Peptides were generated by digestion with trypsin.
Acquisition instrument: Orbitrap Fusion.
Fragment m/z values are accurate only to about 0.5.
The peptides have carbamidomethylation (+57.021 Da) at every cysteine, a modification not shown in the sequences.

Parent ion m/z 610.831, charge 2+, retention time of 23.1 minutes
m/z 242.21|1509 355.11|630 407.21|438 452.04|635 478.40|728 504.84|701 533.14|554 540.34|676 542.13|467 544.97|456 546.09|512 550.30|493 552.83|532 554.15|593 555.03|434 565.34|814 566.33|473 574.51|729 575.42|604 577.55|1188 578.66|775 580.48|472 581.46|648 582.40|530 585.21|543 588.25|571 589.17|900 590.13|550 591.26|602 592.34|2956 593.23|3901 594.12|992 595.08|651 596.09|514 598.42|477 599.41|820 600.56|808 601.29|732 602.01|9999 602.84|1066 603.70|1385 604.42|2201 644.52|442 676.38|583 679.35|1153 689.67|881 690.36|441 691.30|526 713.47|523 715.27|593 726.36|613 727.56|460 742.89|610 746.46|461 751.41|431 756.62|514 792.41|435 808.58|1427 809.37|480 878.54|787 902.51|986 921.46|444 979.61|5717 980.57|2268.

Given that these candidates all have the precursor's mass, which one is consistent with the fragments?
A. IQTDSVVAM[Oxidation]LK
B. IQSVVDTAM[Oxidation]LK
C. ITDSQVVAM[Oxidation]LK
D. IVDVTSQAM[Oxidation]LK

A. How many b and y ions does each candidate match? 10 for A, 5 for B, 7 for C and 4 for D.

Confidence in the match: very strong
Fragment ions: 242.21 -> b2, 478.40 -> y4, 577.55 -> y5, 602.01 -> parent-H2O^2+, 644.52 -> b6, 726.36 -> b7-NH3, 746.46 -> y7-NH3, 878.54 -> y8, 979.61 -> y9, 980.57 -> y9 isotope